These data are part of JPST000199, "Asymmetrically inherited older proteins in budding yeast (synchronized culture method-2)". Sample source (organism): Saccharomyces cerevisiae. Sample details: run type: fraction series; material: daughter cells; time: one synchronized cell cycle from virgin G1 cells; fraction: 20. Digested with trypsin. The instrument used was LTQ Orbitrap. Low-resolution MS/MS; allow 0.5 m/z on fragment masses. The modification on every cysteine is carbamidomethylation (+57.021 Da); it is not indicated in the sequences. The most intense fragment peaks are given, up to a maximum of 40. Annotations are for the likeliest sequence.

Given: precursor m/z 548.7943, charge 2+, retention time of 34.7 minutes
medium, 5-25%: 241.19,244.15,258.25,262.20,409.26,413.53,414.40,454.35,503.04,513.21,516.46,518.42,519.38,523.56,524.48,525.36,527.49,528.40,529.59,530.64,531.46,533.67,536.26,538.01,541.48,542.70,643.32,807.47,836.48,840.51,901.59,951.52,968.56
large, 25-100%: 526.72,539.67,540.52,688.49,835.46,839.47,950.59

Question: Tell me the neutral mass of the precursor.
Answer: 1095.574 Da, obtained as 2 × (m/z − 1.00728).

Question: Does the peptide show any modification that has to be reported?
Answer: No reportable modification.

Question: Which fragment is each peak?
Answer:
  262.20 y_2
  409.26 y_3
  643.32 y_5
  839.47 y_7
  258.25 b_2
  454.35 b_4
  688.49 b_6
  835.46 b_7
  950.59 b_8
  244.15 y_2-18
  241.19 b_2-17
  807.47 a_7
  539.67 parent-18(2+)
  836.48 b_7 M+1
  840.51 y_7 M+1
  951.52 b_8 M+1

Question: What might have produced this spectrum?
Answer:
* TRPVSFFDK, probability 99%

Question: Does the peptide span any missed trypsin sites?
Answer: Zero missed sites.

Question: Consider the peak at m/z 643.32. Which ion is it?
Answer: Ion: y_5. m/z: 643.32. Corresponds to the last 5 residues (SFFDK), charge 1+.

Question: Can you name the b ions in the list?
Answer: b2, b4, b6, b7 and b8.